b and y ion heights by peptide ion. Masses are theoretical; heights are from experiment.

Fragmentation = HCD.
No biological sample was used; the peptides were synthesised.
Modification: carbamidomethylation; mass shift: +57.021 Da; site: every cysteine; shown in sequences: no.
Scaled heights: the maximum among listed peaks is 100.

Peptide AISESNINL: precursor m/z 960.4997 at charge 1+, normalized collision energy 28
'185.128' '13' b2
'246.145' '21' y2
'272.160' '9' b3
'359.229' '7' y3
'401.203' '16' b4
'473.272' '7' y4
'488.235' '15' b5
'560.304' '7' y5
'602.278' '79' b6
'715.362' '100' b7
'776.378' '5' y7
'829.405' '16' b8

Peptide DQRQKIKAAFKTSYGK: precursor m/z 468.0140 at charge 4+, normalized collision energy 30
'147.113' '80' y1
'204.134' '30' y2
'278.142' '30' y5++
'367.198' '30' y3
'385.219' '20' b6++
'438.926' '70' b11+++
'449.267' '20' b7++
'454.230' '80' y4
'472.609' '30' b12+++
'486.761' '20' y9++
'520.304' '20' b9++
'550.809' '30' y10++
'555.277' '100' y5
'593.838' '80' b10++
'656.347' '10' b5
'657.886' '50' b11++
'683.372' '10' y6
'769.432' '10' b6

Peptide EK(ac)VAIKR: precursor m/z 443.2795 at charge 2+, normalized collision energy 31
'175.119' '25' y1
'244.171' '6' y4++
'293.705' '11' y5++
'300.155' '19' b2
'303.214' '22' y2
'378.758' '12' y6++
'399.224' '4' b3
'416.298' '22' y3
'487.335' '88' y4
'586.404' '100' y5
'756.509' '3' y6